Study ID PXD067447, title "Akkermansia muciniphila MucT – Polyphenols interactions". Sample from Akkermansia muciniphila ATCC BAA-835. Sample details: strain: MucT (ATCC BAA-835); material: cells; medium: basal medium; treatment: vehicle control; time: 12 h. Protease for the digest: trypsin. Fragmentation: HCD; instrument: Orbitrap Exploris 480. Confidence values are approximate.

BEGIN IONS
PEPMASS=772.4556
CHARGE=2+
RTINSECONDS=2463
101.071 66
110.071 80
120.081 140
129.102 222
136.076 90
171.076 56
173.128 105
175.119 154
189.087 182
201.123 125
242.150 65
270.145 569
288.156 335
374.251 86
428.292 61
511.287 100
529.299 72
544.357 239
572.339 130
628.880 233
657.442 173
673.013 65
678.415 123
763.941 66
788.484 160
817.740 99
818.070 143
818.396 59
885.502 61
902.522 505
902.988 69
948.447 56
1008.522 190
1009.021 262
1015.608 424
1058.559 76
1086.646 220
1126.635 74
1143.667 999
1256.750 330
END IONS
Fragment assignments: 175.119 -> y1+ +R | 374.251 -> y3+ +AK | 544.357 -> y5+ +GL | 657.442 -> y6+ +L | 788.484 -> y7+ +M | 902.522 -> y8+ +N | 1015.608 -> y9+ +L | 1086.646 -> y10+ +A | 1143.667 -> y11+ +G | 572.339 -> y11++ | 1256.750 -> y12+ +L | 628.880 -> y12++ | 678.415 -> y13++ +V | 189.087 -> b2+ +TS | 288.156 -> b3+ +V | 529.299 -> b6+ +LGA | 885.502 -> y8-NH3+ | 1126.635 -> y11-NH3+ | 171.076 -> b2-H2O+ | 270.145 -> b3-H2O+ | 511.287 -> b6-H2O+ | 763.941 -> p-NH3++ | 242.150 -> internal-LGA
Sequences that fit:
#1 TSVLGALNMLGLAKR | 99%
Elemental formula: C67H122N20O19S
Calculated mass: 1542.8916 Da
Precursor mass error: +3.3 ppm
Share of listed intensity explained: 74%
Cleavages seen: 11 of 14
Organism: Akkermansia muciniphila
Precursor neutral mass: 1542.897 Da